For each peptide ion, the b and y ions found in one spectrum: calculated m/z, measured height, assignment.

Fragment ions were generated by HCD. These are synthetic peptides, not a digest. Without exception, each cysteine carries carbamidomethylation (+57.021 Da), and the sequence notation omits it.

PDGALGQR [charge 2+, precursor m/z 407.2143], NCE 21
175.119   39 y1+
213.087   100 b2+
270.108   785 b3+
341.146   418 b4+
360.199   397 y3+
454.230   109 b5+
473.283   999 y4+
544.320   898 y5+
716.369   63 y7+

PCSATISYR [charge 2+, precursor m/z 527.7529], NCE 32
175.119   167 y1+
258.091   374 b2+
345.123   33 b3+
416.160   32 b4+
425.214   141 y3+
538.298   148 y4+
639.346   288 y5+
710.383   217 y6+
797.415   999 y7+
957.446   789 y8+

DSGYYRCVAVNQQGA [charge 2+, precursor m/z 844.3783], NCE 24
147.076   48 y2+
203.066   12 b2+
260.088   20 b3+
275.135   491 y3+
403.194   204 y4+
423.151   60 b4+
501.211   55 b8++
517.237   759 y5+
536.729   78 b9++
586.264   55 b10++
616.305   161 y6+
633.306   12 y11++
643.285   58 b11++
687.342   183 y7+
707.314   255 b12++
742.315   109 b6+
771.344   330 b13++
786.865   14 y14++
799.854   178 b14++
902.346   58 b7+
946.441   16 y9+
1001.415   453 b8+
1072.452   424 b9+
1102.542   51 y10+
1171.520   999 b10+
1265.606   23 y11+
1285.563   200 b11+
1413.622   121 b12+

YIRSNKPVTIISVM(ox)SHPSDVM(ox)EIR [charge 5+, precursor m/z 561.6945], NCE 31
175.119   349 y1+
277.155   66 b2+
282.644   142 y4++
288.203   612 y2+
332.178   131 y5++
417.246   999 y3+
430.243   115 b7++
433.256   73 b3+
458.270   53 b12+++
479.777   311 b8++
481.734   65 y8++
530.301   425 b9++
550.264   145 y9++
564.281   469 y4+
586.843   678 b10++
634.331   78 b5+
643.385   197 b11++
663.349   77 y5+
667.297   367 y11++
714.705   778 b19+++
716.832   133 y12++
747.728   252 b20+++
760.348   360 y13++
762.426   283 b6+
816.890   91 y14++
962.461   269 y8+